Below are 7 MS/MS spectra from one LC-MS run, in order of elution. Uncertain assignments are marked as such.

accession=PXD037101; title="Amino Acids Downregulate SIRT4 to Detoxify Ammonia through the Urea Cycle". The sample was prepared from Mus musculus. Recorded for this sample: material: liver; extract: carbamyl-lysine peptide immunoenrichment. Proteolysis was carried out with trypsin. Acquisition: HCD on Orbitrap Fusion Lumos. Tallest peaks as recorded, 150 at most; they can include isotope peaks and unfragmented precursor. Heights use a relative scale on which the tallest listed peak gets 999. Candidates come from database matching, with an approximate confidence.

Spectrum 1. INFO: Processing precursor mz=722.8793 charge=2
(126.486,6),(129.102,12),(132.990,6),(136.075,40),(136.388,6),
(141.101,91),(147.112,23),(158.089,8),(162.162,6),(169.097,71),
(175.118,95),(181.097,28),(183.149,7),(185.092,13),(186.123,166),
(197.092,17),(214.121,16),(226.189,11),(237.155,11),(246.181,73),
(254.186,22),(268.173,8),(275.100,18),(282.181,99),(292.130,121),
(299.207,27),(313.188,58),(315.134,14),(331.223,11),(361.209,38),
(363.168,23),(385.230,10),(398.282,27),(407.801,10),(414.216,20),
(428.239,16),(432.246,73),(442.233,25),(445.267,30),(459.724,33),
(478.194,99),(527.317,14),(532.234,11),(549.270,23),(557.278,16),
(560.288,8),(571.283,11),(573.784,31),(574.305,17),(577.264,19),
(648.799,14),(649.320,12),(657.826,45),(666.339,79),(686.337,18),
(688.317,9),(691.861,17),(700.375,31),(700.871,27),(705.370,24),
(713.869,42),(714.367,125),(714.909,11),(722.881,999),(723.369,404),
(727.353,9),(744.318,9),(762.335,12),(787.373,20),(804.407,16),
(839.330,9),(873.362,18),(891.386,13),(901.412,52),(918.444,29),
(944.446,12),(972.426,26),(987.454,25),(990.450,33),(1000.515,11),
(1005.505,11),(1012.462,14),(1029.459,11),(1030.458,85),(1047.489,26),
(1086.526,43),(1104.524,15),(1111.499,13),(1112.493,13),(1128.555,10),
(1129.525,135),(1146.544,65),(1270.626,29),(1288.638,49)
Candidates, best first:
1. IK(cam)VENTEENRR 75%
Neutral mass: 1443.744 Da
Fragment assignments: y1 (175.118), y2 (331.223), y3 (445.267), y4 (574.305), y6 (804.407), y7 (918.444), y7 2+ (459.724), y8 (1047.489), y9 (1146.544), y9 2+ (573.784), y10 2+ (666.339), b2 (299.207), b3 (398.282), b4 (527.317), b8 (1000.515), b10 (1270.626), y3-NH3 (428.239), y4-NH3 (557.278), y5-NH3 (686.337), y6-NH3 (787.373), y7-NH3 (901.412), y8-H2O (1029.459), y8-NH3 (1030.458), y9-H2O (1128.555), y9-NH3 (1129.525), y10-NH3 2+ (657.826), b2-NH3 (282.181), b9-NH3 2+ (549.270), precursor-H2O 2+ (713.869), precursor-NH3 2+ (714.367), precursor 2+ (722.881)

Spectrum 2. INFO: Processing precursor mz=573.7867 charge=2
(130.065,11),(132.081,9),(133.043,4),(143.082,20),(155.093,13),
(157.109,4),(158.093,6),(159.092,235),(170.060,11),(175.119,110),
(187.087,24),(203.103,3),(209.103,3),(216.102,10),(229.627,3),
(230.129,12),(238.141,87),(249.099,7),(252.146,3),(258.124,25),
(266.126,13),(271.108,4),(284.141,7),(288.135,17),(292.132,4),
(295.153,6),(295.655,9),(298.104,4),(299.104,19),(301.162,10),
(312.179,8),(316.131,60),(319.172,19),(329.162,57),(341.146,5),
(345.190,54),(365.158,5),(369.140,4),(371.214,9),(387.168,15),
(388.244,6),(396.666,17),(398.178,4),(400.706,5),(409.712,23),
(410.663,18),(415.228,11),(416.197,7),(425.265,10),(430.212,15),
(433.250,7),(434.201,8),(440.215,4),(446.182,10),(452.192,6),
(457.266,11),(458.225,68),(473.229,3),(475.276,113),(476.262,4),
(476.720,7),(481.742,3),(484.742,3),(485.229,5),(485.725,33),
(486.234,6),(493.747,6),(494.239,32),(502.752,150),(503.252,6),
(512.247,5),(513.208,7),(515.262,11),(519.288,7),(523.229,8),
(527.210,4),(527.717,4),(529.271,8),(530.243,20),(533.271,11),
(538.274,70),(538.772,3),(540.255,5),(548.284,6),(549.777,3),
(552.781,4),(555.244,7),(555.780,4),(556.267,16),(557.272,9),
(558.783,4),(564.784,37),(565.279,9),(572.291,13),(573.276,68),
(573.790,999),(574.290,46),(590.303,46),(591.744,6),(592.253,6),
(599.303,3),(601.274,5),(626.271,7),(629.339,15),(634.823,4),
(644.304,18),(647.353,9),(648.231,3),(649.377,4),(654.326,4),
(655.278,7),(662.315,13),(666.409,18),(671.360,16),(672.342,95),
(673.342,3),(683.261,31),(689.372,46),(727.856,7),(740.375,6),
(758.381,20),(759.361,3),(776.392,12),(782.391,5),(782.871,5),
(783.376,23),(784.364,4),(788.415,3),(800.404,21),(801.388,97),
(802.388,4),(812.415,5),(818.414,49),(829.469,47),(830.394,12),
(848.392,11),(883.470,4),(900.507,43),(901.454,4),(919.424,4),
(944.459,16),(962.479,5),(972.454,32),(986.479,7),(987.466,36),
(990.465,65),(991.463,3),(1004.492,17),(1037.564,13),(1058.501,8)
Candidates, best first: no reliable match
Neutral mass: 1145.559 Da

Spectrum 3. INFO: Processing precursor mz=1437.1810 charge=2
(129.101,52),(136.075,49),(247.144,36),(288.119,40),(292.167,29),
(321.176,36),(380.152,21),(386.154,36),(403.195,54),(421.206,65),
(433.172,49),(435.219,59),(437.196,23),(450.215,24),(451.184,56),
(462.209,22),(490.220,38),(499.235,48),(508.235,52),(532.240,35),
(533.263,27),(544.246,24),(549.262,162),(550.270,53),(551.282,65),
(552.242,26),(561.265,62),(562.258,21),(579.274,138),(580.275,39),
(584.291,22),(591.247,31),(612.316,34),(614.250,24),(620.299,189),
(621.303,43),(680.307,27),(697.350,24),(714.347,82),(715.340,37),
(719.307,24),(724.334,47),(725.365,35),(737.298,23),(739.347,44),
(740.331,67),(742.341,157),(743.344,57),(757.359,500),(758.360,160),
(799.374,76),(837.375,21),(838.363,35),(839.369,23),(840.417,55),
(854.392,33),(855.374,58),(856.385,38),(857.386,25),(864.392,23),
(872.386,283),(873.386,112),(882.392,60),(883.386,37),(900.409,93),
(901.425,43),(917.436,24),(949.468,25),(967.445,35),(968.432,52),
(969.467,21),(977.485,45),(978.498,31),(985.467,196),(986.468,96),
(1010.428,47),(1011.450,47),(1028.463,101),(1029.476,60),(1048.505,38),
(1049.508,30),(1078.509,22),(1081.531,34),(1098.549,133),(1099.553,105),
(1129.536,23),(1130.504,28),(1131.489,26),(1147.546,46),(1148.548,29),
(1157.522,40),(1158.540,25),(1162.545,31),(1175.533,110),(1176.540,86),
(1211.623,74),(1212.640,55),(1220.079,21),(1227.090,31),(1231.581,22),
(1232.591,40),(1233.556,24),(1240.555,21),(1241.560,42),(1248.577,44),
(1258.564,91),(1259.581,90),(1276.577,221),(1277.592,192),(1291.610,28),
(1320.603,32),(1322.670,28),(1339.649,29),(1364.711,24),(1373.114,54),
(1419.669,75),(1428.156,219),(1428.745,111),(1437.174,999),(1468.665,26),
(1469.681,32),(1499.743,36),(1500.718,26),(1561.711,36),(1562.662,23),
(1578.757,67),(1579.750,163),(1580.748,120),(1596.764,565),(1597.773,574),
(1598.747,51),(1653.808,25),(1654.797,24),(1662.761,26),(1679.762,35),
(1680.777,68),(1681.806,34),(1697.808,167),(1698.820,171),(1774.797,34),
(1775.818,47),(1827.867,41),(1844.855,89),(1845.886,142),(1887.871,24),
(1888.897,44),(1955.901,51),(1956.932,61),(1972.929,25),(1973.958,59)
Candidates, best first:
1. KYESAYGTQFTPC(cam)QLLLDHANNSSK with an M+1 precursor 99%
Modified residues: carbamidomethylation on C13 | Theoretical neutral mass: 2871.3498 Da | Share of listed intensity explained: 63% | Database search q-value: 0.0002 | Source protein: Trifunctional enzyme subunit alpha, mitochondrial (Hadha, Q8BMS1) | Neutral mass: 2872.347 Da (M+1 peak)
Fragment assignments: y3 (321.176), y4 (435.219), y5 (549.262), y6 (620.299), y7 (757.359), y8 (872.386), y9 (985.467), y10 (1098.549), y11 (1211.623), y13 (1499.743), y14 (1596.764), y15 (1697.808), y17 (1972.929), y20 2+ (1147.546), b2 (292.167), b3 (421.206), b4 (508.235), b5 (579.274), b6 (742.341), b7 (799.374), b8 (900.409), b9 (1028.463), b10 (1175.533), b11 (1276.577), b15 (1774.797), b16 (1887.871), b20 2+ (1162.545), y1-H2O (129.101), y5-NH3 (532.240), y7-H2O (739.347), y7-NH3 (740.331), y9-H2O (967.445), y9-NH3 (968.432), y10-NH3 (1081.531), y12-NH3 (1322.670), y14-H2O (1578.757), y14-NH3 (1579.750), y15-NH3 (1680.777), y15-H2O 2+ (840.417), y16-NH3 (1827.867), y17-NH3 (1955.901), b3-H2O (403.195), b4-H2O (490.220), b5-H2O (561.265), b5-NH3 (562.258), b6-H2O (724.334), b8-H2O (882.392), b9-NH3 (1011.450), b10-H2O (1157.522), b11-H2O (1258.564), a5 (551.282), a6 (714.347), precursor-NH3 2+ (1428.156), ESA internal (288.119), YESA internal (451.184), PC(cam)QL internal (499.235), PC(cam)QLL internal (612.316), imm(Y) (136.075), y5 isotope (550.270), b5 isotope (580.275), y6 isotope (621.303), b6 isotope (743.344), y7 isotope (758.360), y8 isotope (873.386), y9 isotope (986.468), y10 isotope (1099.553), b10 isotope (1176.540), y14-NH3 isotope (1580.748), y14 isotope (1597.773), y15 isotope (1698.820)

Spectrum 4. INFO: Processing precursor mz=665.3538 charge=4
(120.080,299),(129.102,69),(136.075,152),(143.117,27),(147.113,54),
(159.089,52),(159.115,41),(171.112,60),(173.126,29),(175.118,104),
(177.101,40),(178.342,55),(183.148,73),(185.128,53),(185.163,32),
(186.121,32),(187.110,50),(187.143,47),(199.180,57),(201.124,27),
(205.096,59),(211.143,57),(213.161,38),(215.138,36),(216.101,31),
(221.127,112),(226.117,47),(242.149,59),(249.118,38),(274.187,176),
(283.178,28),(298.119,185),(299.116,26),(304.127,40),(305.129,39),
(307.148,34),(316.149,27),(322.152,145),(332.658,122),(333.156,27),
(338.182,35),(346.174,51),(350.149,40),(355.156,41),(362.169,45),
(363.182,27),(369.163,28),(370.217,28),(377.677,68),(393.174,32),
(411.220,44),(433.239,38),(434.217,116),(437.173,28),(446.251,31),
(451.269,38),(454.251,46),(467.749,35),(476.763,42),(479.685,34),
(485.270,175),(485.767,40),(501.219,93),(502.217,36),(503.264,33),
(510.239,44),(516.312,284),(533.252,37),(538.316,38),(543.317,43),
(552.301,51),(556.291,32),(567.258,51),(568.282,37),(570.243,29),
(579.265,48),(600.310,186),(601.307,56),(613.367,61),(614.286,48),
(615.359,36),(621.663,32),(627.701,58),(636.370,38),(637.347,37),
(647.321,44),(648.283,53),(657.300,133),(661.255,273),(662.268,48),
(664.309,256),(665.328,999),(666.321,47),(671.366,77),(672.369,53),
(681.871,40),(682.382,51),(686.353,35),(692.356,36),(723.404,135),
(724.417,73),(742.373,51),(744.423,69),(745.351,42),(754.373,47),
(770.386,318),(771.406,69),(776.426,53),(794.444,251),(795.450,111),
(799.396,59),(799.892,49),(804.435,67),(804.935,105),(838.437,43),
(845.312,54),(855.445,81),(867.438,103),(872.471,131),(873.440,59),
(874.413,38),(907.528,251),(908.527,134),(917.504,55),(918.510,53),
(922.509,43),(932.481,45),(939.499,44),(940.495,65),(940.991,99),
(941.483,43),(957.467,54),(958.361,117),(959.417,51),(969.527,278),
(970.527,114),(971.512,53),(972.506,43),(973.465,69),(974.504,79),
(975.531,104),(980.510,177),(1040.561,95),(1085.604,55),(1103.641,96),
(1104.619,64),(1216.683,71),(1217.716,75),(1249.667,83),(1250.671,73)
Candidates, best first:
1. LSDGHFIPILGFGTYAPQEVPK(cam)SK 40%
Neutral mass: 2657.386 Da
Fragment assignments: y1 (147.113), y4 (516.312), y6 (744.423), y7 (872.471), y8 (969.527), y8 2+ (485.270), y9 (1040.561), b2 (201.124), b3 (316.149), b5 (510.239), b6 (657.300), b7 (770.386), b8 (867.438), b8 2+ (434.217), b9 (980.510), y1-H2O (129.102), y7-NH3 (855.445), y8-NH3 2+ (476.763), b4-H2O (355.156), a2 (173.126), GTYA internal (393.174), imm(F) (120.080), imm(Y) (136.075), y8 2+ isotope (485.767), y8 isotope (970.527)

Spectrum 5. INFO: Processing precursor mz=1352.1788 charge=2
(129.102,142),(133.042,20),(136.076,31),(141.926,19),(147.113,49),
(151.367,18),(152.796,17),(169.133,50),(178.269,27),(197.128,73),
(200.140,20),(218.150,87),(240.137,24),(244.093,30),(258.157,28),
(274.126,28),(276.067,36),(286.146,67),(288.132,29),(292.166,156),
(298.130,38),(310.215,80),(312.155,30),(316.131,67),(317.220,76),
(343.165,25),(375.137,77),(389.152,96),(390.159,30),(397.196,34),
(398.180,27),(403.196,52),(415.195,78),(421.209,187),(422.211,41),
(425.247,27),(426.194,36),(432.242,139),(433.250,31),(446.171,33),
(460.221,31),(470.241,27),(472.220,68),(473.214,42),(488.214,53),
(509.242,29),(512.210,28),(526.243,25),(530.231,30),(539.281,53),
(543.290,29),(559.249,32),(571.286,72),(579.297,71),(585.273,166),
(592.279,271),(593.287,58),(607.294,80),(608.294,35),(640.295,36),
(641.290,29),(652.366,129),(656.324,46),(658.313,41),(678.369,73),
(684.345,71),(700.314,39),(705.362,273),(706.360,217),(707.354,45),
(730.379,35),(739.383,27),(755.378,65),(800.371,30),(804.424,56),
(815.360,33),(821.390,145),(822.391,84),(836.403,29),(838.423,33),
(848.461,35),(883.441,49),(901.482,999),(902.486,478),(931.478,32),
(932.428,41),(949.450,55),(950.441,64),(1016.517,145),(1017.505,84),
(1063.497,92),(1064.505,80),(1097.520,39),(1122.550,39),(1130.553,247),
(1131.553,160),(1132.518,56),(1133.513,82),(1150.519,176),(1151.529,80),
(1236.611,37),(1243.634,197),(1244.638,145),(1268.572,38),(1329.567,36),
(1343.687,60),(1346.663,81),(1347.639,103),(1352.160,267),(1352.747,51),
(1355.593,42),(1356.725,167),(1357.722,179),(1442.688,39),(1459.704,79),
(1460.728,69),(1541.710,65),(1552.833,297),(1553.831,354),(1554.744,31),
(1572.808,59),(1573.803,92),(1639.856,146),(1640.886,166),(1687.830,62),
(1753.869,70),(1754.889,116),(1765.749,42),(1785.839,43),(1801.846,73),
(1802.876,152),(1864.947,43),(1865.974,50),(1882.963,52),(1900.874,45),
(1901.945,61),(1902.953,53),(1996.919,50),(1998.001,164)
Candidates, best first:
1. YKEWVDQNSPVLLNDPVLC(cam)DVAK with an M+1 precursor 45%
2. YKEWVDQN(deam)SPVLLNDPVLC(cam)DVAK 30%
3. YKEWVDQNSPVLLN(deam)DPVLC(cam)DVAK 25%
Neutral mass: 2702.343 Da (M+1 peak)
Fragment assignments (top candidate): y1 (147.113), y2 (218.150), y3 (317.220), y4 (432.242), y5 (592.279), y6 (705.362), y7 (804.424), y8 (901.482), y9 (1016.517), y10 (1130.553), y11 (1243.634), y12 (1356.725), y14 (1552.833), y15 (1639.856), b2 (292.166), b3 (421.209), b4 (607.294), b6 (821.390), b7 (949.450), b8 (1063.497), b9 (1150.519), b11 (1346.663), b12 (1459.704), b12 2+ (730.379), b13 (1572.808), b15 (1801.846), b17 (1998.001), y1-H2O (129.102), y2-H2O (200.140), y17-NH3 (1864.947), b3-H2O (403.196), b7-NH3 (932.428), b9-H2O (1132.518), b9-NH3 (1133.513), b12-NH3 (1442.688), a4 (579.297), PV-CO internal (169.133), PV internal (197.128), DQ internal (244.093), C(cam)D internal (276.067), PVL internal (310.215), DPV internal (312.155), EW internal (316.131), VDQ internal (343.165), LC(cam)D internal (389.152), EWV internal (415.195), C(cam)DVA internal (446.171), PVLC(cam) internal (470.241), KEWV internal (543.290), PVLC(cam)D internal (585.273), PVLLND internal (652.366), PVLC(cam)DV internal (684.345), imm(C(cam)) (133.042), imm(Y) (136.076), LC(cam)D internal isotope (390.159), b3 isotope (422.211), y4 isotope (433.250), y5 isotope (593.287), b4 isotope (608.294), y6 isotope (706.360), b6 isotope (822.391), y8 isotope (902.486), b8 isotope (1064.505), y10 isotope (1131.553), b9 isotope (1151.529), y11 isotope (1244.638), y12 isotope (1357.722), y14 isotope (1553.831), b13 isotope (1573.803)

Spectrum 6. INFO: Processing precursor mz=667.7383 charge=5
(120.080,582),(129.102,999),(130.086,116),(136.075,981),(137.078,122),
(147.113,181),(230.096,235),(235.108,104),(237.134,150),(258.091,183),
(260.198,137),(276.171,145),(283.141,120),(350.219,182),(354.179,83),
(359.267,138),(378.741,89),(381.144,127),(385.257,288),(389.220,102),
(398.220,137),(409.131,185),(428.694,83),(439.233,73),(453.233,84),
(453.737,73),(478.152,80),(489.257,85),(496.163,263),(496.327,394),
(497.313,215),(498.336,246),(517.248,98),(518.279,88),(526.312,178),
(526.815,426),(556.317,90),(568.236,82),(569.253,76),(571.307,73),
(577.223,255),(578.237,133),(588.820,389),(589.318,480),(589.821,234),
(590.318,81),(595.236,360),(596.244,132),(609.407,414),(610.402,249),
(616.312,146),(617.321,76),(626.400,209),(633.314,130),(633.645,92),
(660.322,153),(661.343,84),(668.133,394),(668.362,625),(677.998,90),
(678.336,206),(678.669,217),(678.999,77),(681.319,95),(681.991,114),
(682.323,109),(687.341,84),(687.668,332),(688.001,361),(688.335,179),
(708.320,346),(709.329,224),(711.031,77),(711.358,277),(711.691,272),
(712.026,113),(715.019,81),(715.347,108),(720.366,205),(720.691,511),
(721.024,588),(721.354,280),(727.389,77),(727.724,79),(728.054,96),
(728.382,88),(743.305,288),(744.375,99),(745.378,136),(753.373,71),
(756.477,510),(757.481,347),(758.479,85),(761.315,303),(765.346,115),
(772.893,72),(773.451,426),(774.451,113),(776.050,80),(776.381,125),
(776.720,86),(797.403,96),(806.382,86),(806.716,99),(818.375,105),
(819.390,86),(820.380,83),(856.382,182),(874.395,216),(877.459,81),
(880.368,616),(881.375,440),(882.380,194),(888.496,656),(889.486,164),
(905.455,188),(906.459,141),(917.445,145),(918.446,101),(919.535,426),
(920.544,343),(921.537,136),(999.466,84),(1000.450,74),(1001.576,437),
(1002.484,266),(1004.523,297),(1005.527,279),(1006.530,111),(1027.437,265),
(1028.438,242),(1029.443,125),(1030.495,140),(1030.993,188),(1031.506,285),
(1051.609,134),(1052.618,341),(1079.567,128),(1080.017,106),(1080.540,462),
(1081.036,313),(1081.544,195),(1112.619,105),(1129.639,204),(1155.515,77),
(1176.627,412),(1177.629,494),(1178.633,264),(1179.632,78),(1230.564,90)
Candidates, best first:
1. C(cam)Q(-nh3)HSVLGDFKPYKPGQAYVPC(cam)YFIHVLK 75%
Neutral mass: 3333.655 Da
Fragment assignments: y1 (147.113), y2 (260.198), y3 (359.267), y4 (496.327), y5 (609.407), y6 (756.477), y6 2+ (378.741), y7 (919.535), y8 (1079.567), y9 (1176.627), y9 2+ (588.820), y18 3+ (727.389), b3 (409.131), b4 (496.163), b5 (595.236), b6 (708.320), b7 (765.346), b8 (880.368), b9 (1027.437), b10 (1155.515), b18 2+ (1030.495), b18 3+ (687.341), b19 2+ (1080.017), b19 3+ (720.366), y1-H2O (129.102), y1-NH3 (130.086), y11-NH3 2+ (711.358), b4-H2O (478.152), b5-H2O (577.223), b10-H2O 2+ (569.253), PGQ internal (283.141), IHV internal (350.219), PGQA internal (354.179), KPY internal (389.220), FIH internal (398.220), PGQAYV internal (616.312), imm(F) (120.080), imm(Y) (136.075), imm(Y) isotope (137.078), y9 2+ isotope (589.318), y9 2+ 2nd isotope (589.821), y9 2+ 3rd isotope (590.318), b5 isotope (596.244), b6 isotope (709.329), y18 3+ isotope (727.724), y18 3+ 2nd isotope (728.054), y18 3+ 3rd isotope (728.382), y6 isotope (757.481), y6 2nd isotope (758.479), b8 isotope (881.375), b8 2nd isotope (882.380), y7 isotope (920.544), b9 isotope (1028.438), b9 2nd isotope (1029.443), b18 2+ isotope (1030.993), y9 isotope (1177.629), y9 2nd isotope (1178.633), y9 3rd isotope (1179.632)

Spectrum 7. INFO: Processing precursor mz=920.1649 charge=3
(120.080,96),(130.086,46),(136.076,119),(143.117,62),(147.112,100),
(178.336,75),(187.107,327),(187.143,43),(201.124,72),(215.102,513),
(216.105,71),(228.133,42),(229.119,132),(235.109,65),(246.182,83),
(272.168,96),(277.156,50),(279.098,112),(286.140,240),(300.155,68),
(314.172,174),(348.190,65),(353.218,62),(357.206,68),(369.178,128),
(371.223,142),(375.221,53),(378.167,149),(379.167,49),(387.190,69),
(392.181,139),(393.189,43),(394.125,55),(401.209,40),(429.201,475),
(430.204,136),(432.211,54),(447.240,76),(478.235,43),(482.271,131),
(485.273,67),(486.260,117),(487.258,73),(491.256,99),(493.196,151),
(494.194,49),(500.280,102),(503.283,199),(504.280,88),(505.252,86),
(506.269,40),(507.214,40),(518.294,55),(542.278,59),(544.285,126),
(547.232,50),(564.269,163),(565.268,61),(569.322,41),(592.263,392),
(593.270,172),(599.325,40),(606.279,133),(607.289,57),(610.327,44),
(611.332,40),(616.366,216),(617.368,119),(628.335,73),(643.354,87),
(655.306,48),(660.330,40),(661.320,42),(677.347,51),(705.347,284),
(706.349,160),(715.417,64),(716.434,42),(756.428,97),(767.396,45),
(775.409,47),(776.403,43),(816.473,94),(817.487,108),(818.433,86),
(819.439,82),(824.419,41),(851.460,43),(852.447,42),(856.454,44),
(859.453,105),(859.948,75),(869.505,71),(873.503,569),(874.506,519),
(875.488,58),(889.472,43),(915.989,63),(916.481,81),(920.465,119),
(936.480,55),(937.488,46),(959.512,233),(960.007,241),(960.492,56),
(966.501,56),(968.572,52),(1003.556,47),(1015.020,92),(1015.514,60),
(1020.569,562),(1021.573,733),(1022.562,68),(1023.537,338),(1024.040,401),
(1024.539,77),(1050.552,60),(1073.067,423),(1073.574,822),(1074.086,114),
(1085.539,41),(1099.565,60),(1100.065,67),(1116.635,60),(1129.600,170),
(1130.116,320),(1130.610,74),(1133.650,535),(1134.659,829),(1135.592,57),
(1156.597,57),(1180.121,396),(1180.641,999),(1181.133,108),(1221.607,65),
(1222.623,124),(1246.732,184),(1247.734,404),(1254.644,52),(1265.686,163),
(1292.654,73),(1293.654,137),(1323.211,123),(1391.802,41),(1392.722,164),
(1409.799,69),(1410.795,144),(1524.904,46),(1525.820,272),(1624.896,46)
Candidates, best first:
1. IDGITIVQ(deam)SLAIMEYLEETRPIPR 45%
Neutral mass: 2757.473 Da
Fragment assignments: y2 (272.168), y12 2+ (767.396), y14 2+ (859.453), y15 2+ (915.989), y16 2+ (959.512), y18 2+ (1073.574), y19 2+ (1130.116), y20 2+ (1180.641), y22 2+ (1265.686), y23 2+ (1323.211), b2 (229.119), b3 (286.140), b5 (500.280), y7-NH3 (851.460), y10-H2O 2+ (628.335), y17-H2O 2+ (1015.020), b5-H2O (482.271), a2 (201.124), DGIT internal (387.190), imm(Y) (136.076), y14 2+ isotope (859.948), y16 2+ isotope (960.007), y17-H2O 2+ isotope (1015.514), y19 2+ isotope (1130.610), y20 2+ isotope (1181.133)